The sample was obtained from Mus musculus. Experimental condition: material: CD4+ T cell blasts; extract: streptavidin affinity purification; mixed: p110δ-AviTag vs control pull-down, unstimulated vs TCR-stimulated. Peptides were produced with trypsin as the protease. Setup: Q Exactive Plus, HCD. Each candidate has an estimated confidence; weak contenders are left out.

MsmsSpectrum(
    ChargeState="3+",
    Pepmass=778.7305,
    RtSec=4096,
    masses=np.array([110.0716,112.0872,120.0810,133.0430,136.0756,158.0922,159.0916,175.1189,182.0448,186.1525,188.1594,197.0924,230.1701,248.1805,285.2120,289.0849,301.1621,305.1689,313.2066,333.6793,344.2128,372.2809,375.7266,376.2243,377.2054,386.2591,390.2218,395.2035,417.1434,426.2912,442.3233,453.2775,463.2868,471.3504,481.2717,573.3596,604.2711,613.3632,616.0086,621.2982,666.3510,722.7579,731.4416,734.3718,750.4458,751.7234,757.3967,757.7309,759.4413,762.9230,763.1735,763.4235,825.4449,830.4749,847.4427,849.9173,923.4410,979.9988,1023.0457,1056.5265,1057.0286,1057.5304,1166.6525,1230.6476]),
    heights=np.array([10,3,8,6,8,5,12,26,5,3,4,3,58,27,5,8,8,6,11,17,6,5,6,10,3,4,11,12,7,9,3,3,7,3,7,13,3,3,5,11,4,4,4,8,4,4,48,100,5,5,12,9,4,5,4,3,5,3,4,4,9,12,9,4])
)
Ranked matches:
1. [TMT6plex]-M[Oxidation]LFWAC[Carbamidomethyl]STNK[TMT6plex]PEGYR, probable
Mods: a TMT 6/10/11-plex tag on the N-terminus, oxidation on M1, carbamidomethylation on C6 and a TMT 6/10/11-plex tag on K10; Molecular formula: C99[13C]8H162N24[15N]2O28S2; Calculated monoisotopic mass: 2333.1702 Da; Precursor mass error: -0.2 ppm; Cleavages seen: 4 of 14; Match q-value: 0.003; Residues the ladder does not order: L2-K10, P11-E12, G13-Y14
Assignments: 757.73 (precursor-CH4SO^3 13C) | 230.17 (tag ion) | 757.40 (precursor-CH4SO^3) | 175.12 (y1) | 573.36 (b3-CH4SO) | 395.20 (y3) | 159.09 (imm W) | 621.30 (y5) | 426.29 (b2-CH4SO) | 136.08 (imm Y) | 120.08 (imm F) | 481.27 (y6-NH3^2) | 133.04 (imm C(cam)) | 759.44 (b4-CH4SO) | 158.09 (y1-NH3) | 830.47 (b5-CH4SO) | 112.09 (imm R-NH3) | 604.27 (y5-NH3) | 377.21 (b1)